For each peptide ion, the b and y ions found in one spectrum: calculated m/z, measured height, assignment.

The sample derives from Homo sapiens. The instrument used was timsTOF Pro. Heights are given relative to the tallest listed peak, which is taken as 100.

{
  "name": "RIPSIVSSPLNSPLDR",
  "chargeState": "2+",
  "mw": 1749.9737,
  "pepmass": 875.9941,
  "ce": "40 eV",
  "ms2": {"270.192": [95, "b2"],"454.277": [58, "b4"],"500.283": [17, "y4"],"567.361": [54, "b5"],"587.315": [97, "y5"],"666.430": [35, "b6"],"753.462": [34, "b7"],"840.494": [100, "b8"],"911.495": [65, "y8"],"1050.631": [86, "b10"],"1251.706": [35, "b12"],"1384.743": [95, "y13"],"1576.869": [78, "b15"]}
}

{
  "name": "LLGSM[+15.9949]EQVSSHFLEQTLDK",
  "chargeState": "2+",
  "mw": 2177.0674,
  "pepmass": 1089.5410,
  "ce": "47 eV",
  "ms2": {"284.197": [65, "b3"],"371.229": [48, "b4"],"375.224": [86, "y3"],"476.271": [72, "y4"],"604.330": [37, "y5"],"647.307": [89, "b6"],"733.373": [82, "y6"],"775.365": [100, "b7"],"846.457": [15, "y7"],"874.434": [49, "b8"],"961.466": [14, "b9"],"993.525": [44, "y8"],"1048.498": [81, "b10"],"1130.584": [37, "y9"],"1185.557": [27, "b11"],"1217.616": [52, "y10"],"1304.648": [62, "y11"],"1403.717": [71, "y12"],"1445.709": [19, "b13"]}
}

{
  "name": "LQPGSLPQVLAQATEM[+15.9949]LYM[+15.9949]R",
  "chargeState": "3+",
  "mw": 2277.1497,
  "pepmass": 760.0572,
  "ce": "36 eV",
  "ms2": {"242.150": [60, "b2"],"322.154": [66, "y2"],"396.224": [54, "b4"],"437.694": [49, "y6²⁺"],"483.256": [73, "b5"],"485.218": [74, "y3"],"587.765": [13, "y9²⁺"],"596.340": [54, "b6"],"598.302": [45, "y4"],"693.393": [43, "b7"],"729.360": [77, "y12²⁺"],"745.337": [47, "y5"],"821.452": [33, "b8"],"874.380": [100, "y6"],"898.458": [97, "y15²⁺"],"920.520": [73, "b9"],"975.427": [65, "y7"],"1019.011": [70, "y18²⁺"],"1033.604": [30, "b10"],"1046.464": [30, "y8"],"1174.523": [13, "y9"],"1245.560": [52, "y10"]}
}

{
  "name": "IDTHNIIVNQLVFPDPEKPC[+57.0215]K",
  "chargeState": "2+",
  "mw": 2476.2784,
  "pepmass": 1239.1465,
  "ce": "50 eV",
  "ms2": {"307.143": [64, "y2"],"404.196": [67, "y3"],"467.225": [64, "b4"],"532.291": [56, "y4"],"581.268": [55, "b5"],"694.352": [100, "b6"],"758.387": [93, "y6"],"807.436": [52, "b7"],"906.504": [27, "b8"],"970.466": [84, "y8"],"1020.547": [65, "b9"],"1117.535": [41, "y9"],"1261.690": [11, "b11"],"1329.687": [12, "y11"],"1360.758": [44, "b12"]}
}

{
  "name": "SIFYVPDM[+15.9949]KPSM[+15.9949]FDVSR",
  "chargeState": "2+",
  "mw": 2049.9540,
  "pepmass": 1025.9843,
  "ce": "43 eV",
  "ms2": {"262.151": [11, "y2"],"348.192": [42, "b3"],"361.219": [29, "y3"],"476.246": [13, "y4"],"511.255": [100, "b4"],"610.324": [30, "b5"],"623.315": [8, "y5"],"770.350": [30, "y6"],"822.403": [6, "b7"],"857.382": [16, "y7"],"954.435": [73, "y8"],"969.439": [35, "b8"],"1082.530": [29, "y9"],"1097.534": [6, "b9"],"1229.565": [29, "y10"],"1344.592": [35, "y11"],"1441.645": [18, "y12"],"1540.713": [15, "y13"]}
}

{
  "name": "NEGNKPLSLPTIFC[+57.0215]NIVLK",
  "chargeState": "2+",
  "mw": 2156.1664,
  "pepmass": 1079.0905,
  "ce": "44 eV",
  "ms2": {"472.349": [17, "y4"],"543.252": [100, "b5"],"586.392": [84, "y5"],"753.389": [78, "b7"],"840.421": [33, "b8"],"893.491": [61, "y7"],"953.505": [34, "b9"],"1317.760": [92, "y11"]}
}

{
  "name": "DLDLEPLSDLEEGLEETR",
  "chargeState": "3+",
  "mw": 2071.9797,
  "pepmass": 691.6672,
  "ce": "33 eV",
  "ms2": {"229.118": [98, "b2"],"344.145": [85, "b3"],"457.229": [100, "b4"],"538.267": [28, "y9²⁺"],"586.272": [77, "b5"],"639.296": [67, "y11²⁺"],"683.325": [52, "b6"],"744.365": [94, "y13²⁺"],"808.886": [32, "y14²⁺"],"865.428": [75, "y15²⁺"],"922.942": [49, "y16²⁺"],"1487.722": [11, "y13"]}
}

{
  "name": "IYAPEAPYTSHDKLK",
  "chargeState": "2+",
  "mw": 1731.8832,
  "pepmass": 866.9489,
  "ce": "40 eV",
  "ms2": {"277.155": [100, "b2"],"348.192": [63, "b3"],"388.292": [18, "y3"],"640.378": [48, "y5"],"645.324": [71, "b6"],"727.410": [46, "y6"],"991.521": [20, "y8"],"1088.573": [74, "y9"],"1159.611": [71, "y10"],"1288.653": [86, "y11"]}
}

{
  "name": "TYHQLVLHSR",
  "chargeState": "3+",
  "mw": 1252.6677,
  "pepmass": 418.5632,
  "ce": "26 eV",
  "ms2": {"256.651": [74, "y4²⁺"],"262.151": [70, "y2"],"362.727": [33, "y6²⁺"],"399.210": [73, "y3"],"402.177": [29, "b3"],"426.756": [32, "y7²⁺"],"495.286": [44, "y8²⁺"],"512.294": [85, "y4"],"530.236": [48, "b4"],"540.285": [45, "b9²⁺"],"576.817": [34, "y9²⁺"],"611.362": [48, "y5"],"643.320": [27, "b5"],"724.446": [100, "y6"],"742.388": [28, "b6"],"852.505": [27, "y7"]}
}

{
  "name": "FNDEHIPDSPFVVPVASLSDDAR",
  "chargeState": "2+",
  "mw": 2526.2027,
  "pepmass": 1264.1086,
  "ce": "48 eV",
  "ms2": {"246.156": [87, "y2"],"361.183": [100, "y3"],"506.188": [35, "b4"],"563.242": [46, "y5"],"643.247": [74, "b5"],"676.326": [23, "y6"],"756.331": [96, "b6"],"763.358": [9, "y7"],"834.395": [27, "y8"],"853.384": [24, "b7"],"968.411": [27, "b8"],"1030.516": [59, "y10"],"1055.443": [23, "b9"],"1129.585": [22, "y11"],"1228.653": [23, "y12"]}
}

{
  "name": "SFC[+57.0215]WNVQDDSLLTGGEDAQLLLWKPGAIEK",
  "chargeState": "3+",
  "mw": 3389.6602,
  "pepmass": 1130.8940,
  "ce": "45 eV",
  "ms2": {"235.108": [54, "b2"],"395.138": [100, "b3"],"581.218": [65, "b4"],"614.351": [48, "y6"],"695.261": [54, "b5"],"742.446": [22, "y7"],"794.329": [53, "b6"],"884.486": [73, "y16²⁺"],"922.388": [28, "b7"],"928.525": [23, "y8"],"963.520": [17, "y18²⁺"],"1020.062": [44, "y19²⁺"],"1041.609": [42, "y9"],"1076.604": [40, "y20²⁺"],"1177.634": [59, "y22²⁺"],"1235.147": [18, "y23²⁺"],"1299.177": [9, "y24²⁺"],"1348.711": [66, "y25²⁺"],"1405.732": [21, "y26²⁺"]}
}

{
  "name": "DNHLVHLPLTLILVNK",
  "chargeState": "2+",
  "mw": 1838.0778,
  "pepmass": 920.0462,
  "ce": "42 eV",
  "ms2": {"261.156": [26, "y2"],"360.224": [16, "y3"],"367.136": [37, "b3"],"473.308": [27, "y4"],"480.220": [100, "b4"],"579.289": [66, "b5"],"586.392": [20, "y5"],"699.476": [7, "y6"],"716.347": [46, "b6"],"800.524": [22, "y7"],"829.432": [21, "b7"],"1010.661": [23, "y9"],"1123.745": [18, "y10"],"1140.616": [10, "b10"],"1253.700": [20, "b11"],"1260.804": [12, "y11"],"1359.872": [4, "y12"],"1366.784": [12, "b12"],"1578.937": [4, "b14"]}
}

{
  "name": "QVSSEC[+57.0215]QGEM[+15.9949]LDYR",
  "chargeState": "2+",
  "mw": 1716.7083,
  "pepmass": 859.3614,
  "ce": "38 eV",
  "ms2": {"228.134": [80, "b2"],"315.166": [48, "b3"],"338.182": [100, "y2"],"453.209": [67, "y3"],"566.293": [61, "y4"],"691.272": [65, "b6"],"713.329": [55, "y5"],"842.371": [59, "y6"],"899.393": [49, "y7"],"1027.451": [69, "y8"],"1265.514": [26, "b11"],"1316.525": [29, "y10"]}
}

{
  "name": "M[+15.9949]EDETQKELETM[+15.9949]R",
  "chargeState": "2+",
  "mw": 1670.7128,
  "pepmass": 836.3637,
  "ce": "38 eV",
  "ms2": {"277.085": [36, "b2"],"392.112": [30, "b3"],"423.202": [100, "y3"],"521.155": [71, "b4"],"552.245": [50, "y4"],"622.203": [77, "b5"],"665.329": [67, "y5"],"750.261": [44, "b6"],"794.371": [34, "y6"],"878.356": [67, "b7"],"922.466": [46, "y7"],"1007.399": [48, "b8"],"1050.525": [40, "y8"],"1151.573": [11, "y9"],"1395.642": [28, "y11"]}
}